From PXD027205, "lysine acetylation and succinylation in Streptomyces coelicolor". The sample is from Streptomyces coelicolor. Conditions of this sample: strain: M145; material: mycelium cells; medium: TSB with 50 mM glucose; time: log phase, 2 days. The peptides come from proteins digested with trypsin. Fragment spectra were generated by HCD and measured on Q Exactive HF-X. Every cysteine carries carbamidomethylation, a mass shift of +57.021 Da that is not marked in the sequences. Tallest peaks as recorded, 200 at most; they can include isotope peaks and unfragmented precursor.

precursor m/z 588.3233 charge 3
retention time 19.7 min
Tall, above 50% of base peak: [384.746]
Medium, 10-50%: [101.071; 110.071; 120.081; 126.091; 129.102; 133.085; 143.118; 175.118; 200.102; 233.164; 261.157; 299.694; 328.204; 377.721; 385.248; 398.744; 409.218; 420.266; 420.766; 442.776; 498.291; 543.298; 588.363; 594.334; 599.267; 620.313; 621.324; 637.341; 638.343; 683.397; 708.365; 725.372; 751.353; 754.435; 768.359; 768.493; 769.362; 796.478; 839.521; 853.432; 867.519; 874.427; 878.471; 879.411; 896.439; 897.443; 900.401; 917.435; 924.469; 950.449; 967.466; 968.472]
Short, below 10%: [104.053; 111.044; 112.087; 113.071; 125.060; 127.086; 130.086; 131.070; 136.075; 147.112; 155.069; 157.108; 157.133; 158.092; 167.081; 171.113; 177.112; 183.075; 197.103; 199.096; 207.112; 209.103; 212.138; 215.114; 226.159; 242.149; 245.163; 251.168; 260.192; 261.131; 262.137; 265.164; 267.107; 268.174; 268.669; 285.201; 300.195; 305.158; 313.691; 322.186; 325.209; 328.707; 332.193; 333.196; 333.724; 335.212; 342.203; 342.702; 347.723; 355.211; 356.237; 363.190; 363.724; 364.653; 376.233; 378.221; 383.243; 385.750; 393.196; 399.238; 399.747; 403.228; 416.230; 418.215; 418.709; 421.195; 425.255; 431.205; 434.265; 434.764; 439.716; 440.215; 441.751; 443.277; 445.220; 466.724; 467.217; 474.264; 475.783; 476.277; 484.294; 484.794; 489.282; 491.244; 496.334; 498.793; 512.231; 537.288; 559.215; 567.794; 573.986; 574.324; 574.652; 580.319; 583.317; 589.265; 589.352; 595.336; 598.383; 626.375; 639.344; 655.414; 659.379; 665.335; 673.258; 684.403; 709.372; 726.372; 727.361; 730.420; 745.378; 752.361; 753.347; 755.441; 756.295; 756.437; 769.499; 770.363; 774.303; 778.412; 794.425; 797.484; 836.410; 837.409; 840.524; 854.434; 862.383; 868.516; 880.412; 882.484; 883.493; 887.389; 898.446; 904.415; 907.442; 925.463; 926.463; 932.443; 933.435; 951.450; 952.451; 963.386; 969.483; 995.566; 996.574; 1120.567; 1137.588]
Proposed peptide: RKPPFGIAQMGK[+43.0058]SFR - 90%
Formula: C79H127N25O19S; Theoretical neutral mass: 1761.9461 Da; Intensity explained: 32%; Cleavages seen: 11 of 14; From protein: Glycine--tRNA ligase (glyQS, Q9L2H9); Protein positions: 180-194; Order not shown by the fragments: R1-K2, P3-F5
Peaks accounted for: 175.118 y(1) +R, 322.186 y(2) +F, 409.218 y(3) +S, 580.319 y(4) +K[+43.0058], 637.341 y(5) +G, 896.439 y(7) +QM, 967.466 y(8) +A, 1137.588 y(10) +GI, 285.201 b(2) +RK, 626.375 b(5) +PPF, 313.691 b(5)++, 683.397 b(6) +G, 342.203 b(6)++, 796.478 b(7) +I, 398.744 b(7)++, 867.519 b(8) +A, 434.265 b(8)++, 995.566 b(9) +Q, 498.291 b(9)++, 157.108 y(1)-H2O, 158.092 y(1)-NH3, 305.158 y(2)-NH3, 620.313 y(5)-NH3, 751.353 y(6)-NH3, 879.411 y(7)-NH3, 439.716 y(7)-H2O++, 950.449 y(8)-NH3, 1120.567 y(10)-NH3, 268.174 b(2)-NH3, 425.255 b(8)-H2O++, 489.282 b(9)-H2O++, 583.317 b(11)-H2O++, 598.383 a(5), 839.521 a(8), 242.149 int(GIA), 101.071 Imm-Q, 104.053 Imm-M, 112.087 Imm-R-NH3, 120.081 Imm-F, 342.702 b(6)++ isotope, 434.764 b(8)++ isotope, 440.215 y(7)-H2O++ isotope, 498.793 b(9)++ isotope, 638.343 y(5) isotope, 639.344 y(5) 2nd isotope, 684.403 b(6) isotope, 752.361 y(6)-NH3 isotope, 797.484 b(7) isotope, 840.524 a(8) isotope, 868.516 b(8) isotope, 880.412 y(7)-NH3 isotope, 897.443 y(7) isotope, 898.446 y(7) 2nd isotope, 951.450 y(8)-NH3 isotope, 952.451 y(8)-NH3 2nd isotope, 968.472 y(8) isotope, 969.483 y(8) 2nd isotope, 996.574 b(9) isotope